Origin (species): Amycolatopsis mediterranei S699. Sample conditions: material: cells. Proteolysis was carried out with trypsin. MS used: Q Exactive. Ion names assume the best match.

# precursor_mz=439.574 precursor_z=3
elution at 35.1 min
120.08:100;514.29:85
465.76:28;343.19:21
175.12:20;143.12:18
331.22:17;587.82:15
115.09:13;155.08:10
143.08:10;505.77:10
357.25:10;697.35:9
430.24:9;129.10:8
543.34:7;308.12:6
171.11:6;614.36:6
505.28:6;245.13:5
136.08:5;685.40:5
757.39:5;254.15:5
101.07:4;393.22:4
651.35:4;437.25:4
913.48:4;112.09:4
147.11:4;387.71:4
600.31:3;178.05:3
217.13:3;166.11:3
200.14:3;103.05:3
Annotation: 175.12 is y1; 331.22 is y2; 166.11 is y2²⁺; 387.71 is y6²⁺; 437.25 is y7²⁺; 465.76 is y8²⁺; 514.29 is y9²⁺; 343.19 is y9³⁺; 587.82 is y10²⁺; 143.08 is b2; 757.39 is y6-NH3; 913.48 is y8-NH3; 505.28 is y9-H2O²⁺; 505.77 is y9-NH3²⁺; 115.09 is a2; 155.08 is int(PG); 217.13 is int(FP-CO); 245.13 is int(FP); 254.15 is int(PGV); 101.07 is immonium Q; 112.09 is immonium R-NH3; 120.08 is immonium F
Call: AAFPGVSQIDRR, 0.99
Formula: C57H93N19O17
Theoretical neutral mass: 1315.6997 Da
Bonds covered: 7 of 11
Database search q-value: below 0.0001
Precursor neutral mass: 1315.700 Da